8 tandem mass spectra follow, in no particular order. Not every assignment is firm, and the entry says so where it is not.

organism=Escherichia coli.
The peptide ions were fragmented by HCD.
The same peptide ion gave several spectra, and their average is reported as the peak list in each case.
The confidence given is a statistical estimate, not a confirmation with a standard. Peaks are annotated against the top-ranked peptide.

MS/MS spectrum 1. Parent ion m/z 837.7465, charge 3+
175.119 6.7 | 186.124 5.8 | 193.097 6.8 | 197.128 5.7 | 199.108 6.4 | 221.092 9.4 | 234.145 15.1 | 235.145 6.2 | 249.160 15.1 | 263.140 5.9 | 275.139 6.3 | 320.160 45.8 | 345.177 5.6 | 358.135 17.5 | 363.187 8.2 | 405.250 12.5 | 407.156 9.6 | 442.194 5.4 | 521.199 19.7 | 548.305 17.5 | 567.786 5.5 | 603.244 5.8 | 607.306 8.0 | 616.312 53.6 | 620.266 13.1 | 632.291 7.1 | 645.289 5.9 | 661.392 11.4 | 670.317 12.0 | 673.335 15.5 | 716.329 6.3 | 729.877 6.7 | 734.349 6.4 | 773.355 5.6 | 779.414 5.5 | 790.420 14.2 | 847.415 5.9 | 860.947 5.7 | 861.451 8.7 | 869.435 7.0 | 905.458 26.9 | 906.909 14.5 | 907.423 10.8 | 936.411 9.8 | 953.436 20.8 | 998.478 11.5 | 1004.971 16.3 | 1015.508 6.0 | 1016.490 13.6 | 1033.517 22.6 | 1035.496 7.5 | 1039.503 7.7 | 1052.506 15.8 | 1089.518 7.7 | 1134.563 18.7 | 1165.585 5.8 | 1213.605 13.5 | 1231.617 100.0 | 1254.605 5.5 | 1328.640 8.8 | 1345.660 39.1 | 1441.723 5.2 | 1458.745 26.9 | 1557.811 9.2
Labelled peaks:
| m/z | ion |
|---|---|
| 234.145 | y2 +SK |
| 363.187 | y3 +E |
| 320.160 | b3 +VGY |
| 953.436 | b8 |
| 1052.506 | b9 +V |
| 1165.585 | b10 +L |
| 345.177 | y3-18 |
| 1016.490 | y8-18 |
| 1328.640 | y11-18 |
| 1441.723 | y12-18 |
| 645.289 | b6-17 |
| 773.355 | b7-17 |
| 936.411 | b8-17 |
| 358.135 | int(NDQ) |
| 407.156 | int(DQY) |
| 442.194 | int(PTQD) |
| 521.199 | int(NDQY) |
First choice: VGYINDQYVLNPTQDELK(cm)ESK
Match probability: 0.90
Formula: C110H171N27O40 | Share of listed intensity explained: 25%

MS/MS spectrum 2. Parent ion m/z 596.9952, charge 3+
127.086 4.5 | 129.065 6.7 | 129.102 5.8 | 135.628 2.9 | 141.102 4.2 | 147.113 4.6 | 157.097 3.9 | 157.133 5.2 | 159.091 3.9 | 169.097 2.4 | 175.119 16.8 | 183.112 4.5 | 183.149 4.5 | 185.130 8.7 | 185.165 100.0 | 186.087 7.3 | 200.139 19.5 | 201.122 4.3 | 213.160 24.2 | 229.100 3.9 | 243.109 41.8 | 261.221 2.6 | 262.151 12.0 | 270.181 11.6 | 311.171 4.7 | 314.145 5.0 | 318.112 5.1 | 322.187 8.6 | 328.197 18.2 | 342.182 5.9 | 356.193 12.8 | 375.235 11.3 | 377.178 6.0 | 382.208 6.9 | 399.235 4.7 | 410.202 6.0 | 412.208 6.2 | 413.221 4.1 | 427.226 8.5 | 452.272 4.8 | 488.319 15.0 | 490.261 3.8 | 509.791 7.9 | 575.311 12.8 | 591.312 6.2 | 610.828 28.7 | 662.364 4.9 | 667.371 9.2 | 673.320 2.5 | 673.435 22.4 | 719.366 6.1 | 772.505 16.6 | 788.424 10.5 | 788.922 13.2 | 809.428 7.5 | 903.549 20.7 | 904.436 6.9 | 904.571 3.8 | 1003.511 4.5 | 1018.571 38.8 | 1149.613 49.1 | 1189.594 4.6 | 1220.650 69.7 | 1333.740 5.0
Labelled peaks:
| m/z | ion |
|---|---|
| 175.119 | y1 +R |
| 262.151 | y2 +S |
| 375.235 | y3 +L |
| 488.319 | y4 +I |
| 213.160 | b2 +LV |
| 270.181 | b3 +G |
| 185.165 | a2 |
| 243.109 | int(GAN) |
| 318.112 | int(AMD) |
| 342.182 | int(VGAN) |
| 356.193 | int(GANI) |
First choice: LVGANIAMDMVK(cm)ILSR
Match probability: 0.90
Formula: C77H137N21O23S2 | Share of listed intensity explained: 32%

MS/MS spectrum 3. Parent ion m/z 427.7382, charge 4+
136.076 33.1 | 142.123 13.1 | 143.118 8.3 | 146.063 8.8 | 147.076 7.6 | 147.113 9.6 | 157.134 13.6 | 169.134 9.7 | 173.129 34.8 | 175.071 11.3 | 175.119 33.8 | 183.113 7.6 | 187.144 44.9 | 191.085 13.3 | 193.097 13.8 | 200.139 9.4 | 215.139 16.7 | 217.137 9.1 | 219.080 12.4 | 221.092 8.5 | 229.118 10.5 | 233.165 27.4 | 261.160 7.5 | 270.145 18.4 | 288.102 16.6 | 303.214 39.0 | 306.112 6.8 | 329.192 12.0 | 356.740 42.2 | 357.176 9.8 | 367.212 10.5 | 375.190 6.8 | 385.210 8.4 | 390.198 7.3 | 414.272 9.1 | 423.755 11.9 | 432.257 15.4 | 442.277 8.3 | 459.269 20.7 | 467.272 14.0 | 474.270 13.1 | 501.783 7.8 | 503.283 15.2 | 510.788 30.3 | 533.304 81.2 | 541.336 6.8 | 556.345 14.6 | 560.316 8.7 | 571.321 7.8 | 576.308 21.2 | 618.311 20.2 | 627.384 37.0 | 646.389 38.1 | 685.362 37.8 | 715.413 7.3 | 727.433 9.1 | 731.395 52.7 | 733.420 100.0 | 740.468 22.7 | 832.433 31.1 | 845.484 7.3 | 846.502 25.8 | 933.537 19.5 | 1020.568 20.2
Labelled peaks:
| m/z | ion |
|---|---|
| 175.119 | y1 +R |
| 303.214 | y2 +K |
| 432.257 | y3 +E |
| 533.304 | y4 +T |
| 646.389 | y5 +I |
| 733.420 | y6 +S |
| 367.212 | y6(2+) |
| 846.502 | y7 +L |
| 423.755 | y7(2+) |
| 933.537 | y8 +S |
| 467.272 | y8(2+) |
| 1020.568 | y9 +S |
| 510.788 | y9(2+) |
| 541.336 | b5 |
| 715.413 | y6-18 |
| 501.783 | y9-18(2+) |
| 375.190 | int(SSLS) |
First choice: KIDAIM(ox)SSLSITEKR
Match probability: 0.99
Formula: C72H130N20O25S | Share of listed intensity explained: 37%

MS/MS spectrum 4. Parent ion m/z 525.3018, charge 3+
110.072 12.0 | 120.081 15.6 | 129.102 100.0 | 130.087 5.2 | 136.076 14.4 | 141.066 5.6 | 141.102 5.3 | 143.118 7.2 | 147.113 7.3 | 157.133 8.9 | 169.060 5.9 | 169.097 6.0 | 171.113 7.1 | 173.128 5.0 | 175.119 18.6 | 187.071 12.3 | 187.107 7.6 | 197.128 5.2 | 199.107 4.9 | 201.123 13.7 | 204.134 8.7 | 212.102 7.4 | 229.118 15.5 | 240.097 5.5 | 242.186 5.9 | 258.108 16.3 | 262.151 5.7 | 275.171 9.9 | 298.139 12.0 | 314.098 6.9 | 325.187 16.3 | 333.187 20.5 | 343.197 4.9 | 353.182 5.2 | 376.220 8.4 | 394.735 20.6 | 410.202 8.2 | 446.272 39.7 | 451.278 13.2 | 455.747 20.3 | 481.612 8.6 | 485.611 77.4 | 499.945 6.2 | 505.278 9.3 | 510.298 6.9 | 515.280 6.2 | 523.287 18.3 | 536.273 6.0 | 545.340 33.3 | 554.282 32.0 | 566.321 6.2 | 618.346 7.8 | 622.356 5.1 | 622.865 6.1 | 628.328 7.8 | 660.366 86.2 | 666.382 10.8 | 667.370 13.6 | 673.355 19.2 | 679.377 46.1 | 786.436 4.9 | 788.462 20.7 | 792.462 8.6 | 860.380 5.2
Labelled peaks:
| m/z | ion |
|---|---|
| 175.119 | y1 +R |
| 262.151 | y2 +S |
| 333.187 | y3 +A |
| 446.272 | y4 +L |
| 545.340 | y5 +V |
| 660.366 | y6 +D |
| 788.462 | y7 +K |
| 394.735 | y7(2+) |
| 451.278 | y8(2+) +I |
| 566.321 | y10(2+) +TE |
| 622.865 | y11(2+) +L |
| 673.355 | b5 |
| 786.436 | b6 +I |
| 515.280 | b8(2+) +KD |
| 343.197 | int(KDV) |
First choice: KS(gg)LTEIKDVLASR
Match probability: 0.99
Formula: C67H120N20O23 | Share of listed intensity explained: 31%

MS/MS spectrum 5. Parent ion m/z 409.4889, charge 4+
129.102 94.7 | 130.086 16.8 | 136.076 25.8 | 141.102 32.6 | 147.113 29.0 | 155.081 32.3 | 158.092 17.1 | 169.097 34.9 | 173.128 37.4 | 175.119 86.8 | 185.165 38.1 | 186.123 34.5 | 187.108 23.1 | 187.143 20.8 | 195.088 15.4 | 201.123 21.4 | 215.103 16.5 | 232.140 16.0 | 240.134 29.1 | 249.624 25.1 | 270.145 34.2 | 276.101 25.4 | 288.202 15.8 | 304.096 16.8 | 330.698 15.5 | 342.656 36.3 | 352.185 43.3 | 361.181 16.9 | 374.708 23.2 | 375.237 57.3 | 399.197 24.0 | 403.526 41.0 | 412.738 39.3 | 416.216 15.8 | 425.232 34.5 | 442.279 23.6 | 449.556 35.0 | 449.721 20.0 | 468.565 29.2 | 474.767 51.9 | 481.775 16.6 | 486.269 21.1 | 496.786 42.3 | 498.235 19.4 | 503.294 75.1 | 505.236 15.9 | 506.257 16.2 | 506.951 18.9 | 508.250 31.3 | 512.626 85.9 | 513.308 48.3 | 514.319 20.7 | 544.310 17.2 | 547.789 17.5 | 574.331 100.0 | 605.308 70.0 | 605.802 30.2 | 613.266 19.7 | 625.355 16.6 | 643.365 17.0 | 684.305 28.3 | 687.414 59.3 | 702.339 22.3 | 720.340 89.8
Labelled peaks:
| m/z | ion |
|---|---|
| 175.119 | y1 +R |
| 288.202 | y2 +I |
| 375.237 | y3 +S |
| 503.294 | y4 +Q |
| 574.331 | y5 +A |
| 687.414 | y6 +L |
| 412.738 | y7(2+) +H |
| 496.786 | y9(2+) +PA |
| 625.355 | y11(2+) +EK |
| 512.626 | y13(3+) +TK(cam) |
| 201.123 | b2 +VT |
| 474.767 | b8(2+) |
| 158.092 | y1-17 |
| 486.269 | y4-17 |
| 173.128 | a2 |
| 416.216 | int(TK(cam)E) |
| 544.310 | int(TK(cam)EK) |
First choice: VTK(cam)EKPAHLAQSIR
Match probability: 0.50
Other contenders: VTKEK(cam)PAHLAQSIR (0.20); (cam)-VTKEKPAHLAQSIR (0.15); VTKE(cam)KPAHLAQSIR (0.10)

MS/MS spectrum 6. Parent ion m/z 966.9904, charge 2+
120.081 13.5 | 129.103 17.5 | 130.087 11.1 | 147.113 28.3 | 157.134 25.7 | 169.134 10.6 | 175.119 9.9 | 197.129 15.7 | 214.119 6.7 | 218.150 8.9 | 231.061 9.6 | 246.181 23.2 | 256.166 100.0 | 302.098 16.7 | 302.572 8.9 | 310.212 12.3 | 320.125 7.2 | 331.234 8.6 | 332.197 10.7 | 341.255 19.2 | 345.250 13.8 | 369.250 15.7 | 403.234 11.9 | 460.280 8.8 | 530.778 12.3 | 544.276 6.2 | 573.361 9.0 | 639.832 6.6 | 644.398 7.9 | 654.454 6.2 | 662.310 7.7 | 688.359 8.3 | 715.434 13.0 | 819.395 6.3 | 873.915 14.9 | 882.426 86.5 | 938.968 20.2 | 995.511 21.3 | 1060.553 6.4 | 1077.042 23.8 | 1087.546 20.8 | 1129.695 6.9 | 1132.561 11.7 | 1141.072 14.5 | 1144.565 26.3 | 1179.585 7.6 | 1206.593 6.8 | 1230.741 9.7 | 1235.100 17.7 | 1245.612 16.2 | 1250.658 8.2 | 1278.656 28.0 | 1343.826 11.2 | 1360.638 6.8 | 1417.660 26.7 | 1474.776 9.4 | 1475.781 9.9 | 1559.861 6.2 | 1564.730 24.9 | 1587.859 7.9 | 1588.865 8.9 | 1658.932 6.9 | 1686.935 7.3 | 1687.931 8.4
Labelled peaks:
| m/z | ion |
|---|---|
| 147.113 | y1 +K |
| 218.150 | y2 +A |
| 331.234 | y3 +L |
| 460.280 | y4 +E |
| 644.398 | y6 +AL |
| 715.434 | y7 +A |
| 1087.546 | y10 +PC(cam)D |
| 544.276 | y10(2+) |
| 1144.565 | y11 +G |
| 1245.612 | y12 +T |
| 1417.660 | y14 +GD |
| 1564.730 | y15 +F |
| 256.166 | b3 +ALA |
| 369.250 | b4 +I |
| 129.103 | y1-18 |
| 130.087 | y1-17 |
| 157.134 | a2 |
| 341.255 | a4 |
| 320.125 | int(FGD) |
| 332.197 | int(AIF) |
| 120.081 | imm(F) |
First choice: ALAIFGDTGPC(cam)DAALELAK
Match probability: 0.99
Formula: C85H137N21O28S | Share of listed intensity explained: 43%

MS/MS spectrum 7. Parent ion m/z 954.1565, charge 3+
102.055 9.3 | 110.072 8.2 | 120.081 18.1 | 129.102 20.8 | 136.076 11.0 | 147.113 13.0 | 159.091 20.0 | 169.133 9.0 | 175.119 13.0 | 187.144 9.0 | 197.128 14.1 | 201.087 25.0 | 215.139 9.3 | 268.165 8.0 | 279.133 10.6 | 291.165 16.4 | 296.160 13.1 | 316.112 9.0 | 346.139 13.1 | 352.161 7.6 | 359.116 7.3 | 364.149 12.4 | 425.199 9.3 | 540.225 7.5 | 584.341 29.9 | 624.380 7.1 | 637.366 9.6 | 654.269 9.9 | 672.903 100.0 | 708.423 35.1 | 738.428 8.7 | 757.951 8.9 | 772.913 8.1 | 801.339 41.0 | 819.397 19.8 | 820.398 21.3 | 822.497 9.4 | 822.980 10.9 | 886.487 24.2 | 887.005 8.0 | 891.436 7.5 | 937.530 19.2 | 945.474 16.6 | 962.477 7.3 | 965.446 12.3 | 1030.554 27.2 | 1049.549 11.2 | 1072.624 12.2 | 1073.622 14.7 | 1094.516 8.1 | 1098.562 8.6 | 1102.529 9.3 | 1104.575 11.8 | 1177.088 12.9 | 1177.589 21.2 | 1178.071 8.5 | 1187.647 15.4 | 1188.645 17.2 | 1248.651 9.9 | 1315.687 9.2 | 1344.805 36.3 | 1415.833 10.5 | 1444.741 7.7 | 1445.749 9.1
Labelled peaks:
| m/z | ion |
|---|---|
| 147.113 | y1 +K |
| 886.487 | y8 |
| 1049.549 | y9 +Y |
| 1248.651 | y11 +AQ |
| 637.366 | b6 |
| 129.102 | y1-18 |
| 1177.088 | b23-18(2+) |
| 102.055 | imm(E) |
| 110.072 | imm(H) |
| 136.076 | imm(Y) |
| 1177.589 | b23-18(2+)+i |
First choice: SHSVIITPGYGMAVAQAQYPVAEITEK
Match probability: 0.90
Formula: C128H202N32O40S | Share of listed intensity explained: 16%

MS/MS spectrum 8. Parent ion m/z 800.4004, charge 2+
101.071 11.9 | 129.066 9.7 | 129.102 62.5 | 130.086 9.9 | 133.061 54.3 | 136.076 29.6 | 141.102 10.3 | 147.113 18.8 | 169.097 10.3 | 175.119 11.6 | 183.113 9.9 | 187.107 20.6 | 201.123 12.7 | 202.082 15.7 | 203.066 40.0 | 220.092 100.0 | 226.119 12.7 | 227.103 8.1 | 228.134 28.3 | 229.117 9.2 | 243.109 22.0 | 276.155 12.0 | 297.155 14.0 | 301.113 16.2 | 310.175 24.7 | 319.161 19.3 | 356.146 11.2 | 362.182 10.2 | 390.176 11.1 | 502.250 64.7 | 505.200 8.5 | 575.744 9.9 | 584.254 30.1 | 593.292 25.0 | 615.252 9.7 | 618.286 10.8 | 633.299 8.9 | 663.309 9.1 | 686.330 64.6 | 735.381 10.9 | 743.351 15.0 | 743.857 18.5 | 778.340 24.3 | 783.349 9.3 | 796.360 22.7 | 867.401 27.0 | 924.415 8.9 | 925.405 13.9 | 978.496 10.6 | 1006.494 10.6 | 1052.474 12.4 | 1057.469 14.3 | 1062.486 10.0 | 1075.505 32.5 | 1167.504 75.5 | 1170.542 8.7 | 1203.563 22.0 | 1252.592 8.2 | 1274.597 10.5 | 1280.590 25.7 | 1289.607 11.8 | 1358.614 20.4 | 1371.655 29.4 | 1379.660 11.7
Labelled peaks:
| m/z | ion |
|---|---|
| 147.113 | y1 +K |
| 1057.469 | y9 |
| 1170.542 | y10 +L |
| 1358.614 | y12 +GM |
| 743.857 | y13(2+) +K |
| 129.102 | y1-18 |
| 130.086 | y1-17 |
| 136.076 | imm(Y) |
First choice: LKGMLTTDVESYDK
Match probability: 0.90
Formula: C69H114N16O25S | Share of listed intensity explained: 14%